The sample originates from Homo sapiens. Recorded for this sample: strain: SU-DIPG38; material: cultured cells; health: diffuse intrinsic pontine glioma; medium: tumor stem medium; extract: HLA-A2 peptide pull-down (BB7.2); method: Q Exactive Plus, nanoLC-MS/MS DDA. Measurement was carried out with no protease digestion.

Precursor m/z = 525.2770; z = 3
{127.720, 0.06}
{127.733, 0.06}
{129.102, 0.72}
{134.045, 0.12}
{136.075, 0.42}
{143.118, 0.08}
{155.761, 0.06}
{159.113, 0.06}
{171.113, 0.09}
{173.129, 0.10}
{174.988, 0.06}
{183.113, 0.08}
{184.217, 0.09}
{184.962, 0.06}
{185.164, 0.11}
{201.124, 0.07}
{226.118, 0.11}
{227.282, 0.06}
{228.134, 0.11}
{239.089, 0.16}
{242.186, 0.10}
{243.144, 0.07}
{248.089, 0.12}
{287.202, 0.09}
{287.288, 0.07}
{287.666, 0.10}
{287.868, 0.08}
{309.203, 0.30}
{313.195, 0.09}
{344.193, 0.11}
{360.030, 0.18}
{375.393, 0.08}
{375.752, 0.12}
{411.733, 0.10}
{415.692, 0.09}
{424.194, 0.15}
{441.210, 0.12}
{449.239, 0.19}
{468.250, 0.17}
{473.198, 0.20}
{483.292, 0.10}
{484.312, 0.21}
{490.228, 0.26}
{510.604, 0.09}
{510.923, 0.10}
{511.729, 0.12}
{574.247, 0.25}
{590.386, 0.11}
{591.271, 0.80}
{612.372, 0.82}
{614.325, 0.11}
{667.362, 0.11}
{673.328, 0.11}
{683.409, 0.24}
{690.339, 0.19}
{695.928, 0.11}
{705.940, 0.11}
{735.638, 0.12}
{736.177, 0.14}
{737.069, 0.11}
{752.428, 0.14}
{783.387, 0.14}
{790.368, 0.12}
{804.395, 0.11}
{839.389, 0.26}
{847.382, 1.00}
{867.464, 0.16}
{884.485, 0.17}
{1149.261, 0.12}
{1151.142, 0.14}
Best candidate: (+42.01)-SLKLQASNVTNKND (prob. 99%)
Chemical formula: C65H112N20O25; Explained intensity: 34%; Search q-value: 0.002; Protein: RNA-binding protein Raly (RALY, Q9UKM9); Order taken from the database: S1-L4, N11-K12
Explained peaks:
612.37: b(5)
591.27: y(5)
490.23: y(4)
574.25: y(5)-17
683.41: b(6)
484.31: b(4)
473.20: y(4)-17
690.34: y(6)
884.49: b(8)
867.46: b(8)-17
752.43: b(7)-18
134.05: y(1)
248.09: y(2)
804.40: y(7)
673.33: y(6)-17
344.19: internal TNK